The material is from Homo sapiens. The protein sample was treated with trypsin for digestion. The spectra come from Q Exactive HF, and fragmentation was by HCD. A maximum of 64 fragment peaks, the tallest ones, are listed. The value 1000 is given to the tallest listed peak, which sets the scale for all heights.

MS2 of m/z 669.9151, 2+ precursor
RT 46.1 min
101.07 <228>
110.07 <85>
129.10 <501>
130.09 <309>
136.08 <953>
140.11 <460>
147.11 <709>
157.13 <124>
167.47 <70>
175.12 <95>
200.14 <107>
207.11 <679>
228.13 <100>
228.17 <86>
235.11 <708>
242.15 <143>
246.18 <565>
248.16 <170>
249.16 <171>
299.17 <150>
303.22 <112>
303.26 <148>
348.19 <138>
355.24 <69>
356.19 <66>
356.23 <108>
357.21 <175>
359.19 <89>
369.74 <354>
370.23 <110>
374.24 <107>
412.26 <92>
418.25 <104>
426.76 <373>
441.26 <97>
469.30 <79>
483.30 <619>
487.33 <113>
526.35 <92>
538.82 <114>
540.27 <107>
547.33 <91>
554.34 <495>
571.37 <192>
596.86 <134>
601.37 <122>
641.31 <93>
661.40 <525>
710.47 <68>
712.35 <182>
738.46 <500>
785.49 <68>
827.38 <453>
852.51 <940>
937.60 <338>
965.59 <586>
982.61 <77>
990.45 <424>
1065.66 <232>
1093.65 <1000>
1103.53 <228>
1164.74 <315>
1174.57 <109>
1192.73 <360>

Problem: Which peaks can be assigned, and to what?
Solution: imm(Q) 101.07, y1-H2O+ 129.10, y1-NH3+ 130.09, y1+ 147.11, internal NL-CO 200.14, internal NL 228.13, y2-H2O+ 228.17, internal LQ 242.15, y2+ 246.18, internal K(prop)N 299.17, y3-H2O+ 356.23, y3-NH3+ 357.21, b6++ 369.74, y3+ 374.24, internal LK(prop)N 412.26, b7-NH3++ 418.25, b7++ 426.76, b4+ 441.26, b8++ 483.30, y4+ 487.33, a5+ 526.35, b9-NH3++ 538.82, b9++ 547.33, b5+ 554.34, b10++ 596.86, y5+ 601.37, p-NH3++ 661.40, a6+ 710.47, b6+ 738.46, y6+ 785.49, b7+ 852.51, a8+ 937.60, b8+ 965.59, a9+ 1065.66, b9+ 1093.65, b10+ 1192.73

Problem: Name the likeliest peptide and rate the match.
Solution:
1. RVNALK(prop)NLQVK - 0.90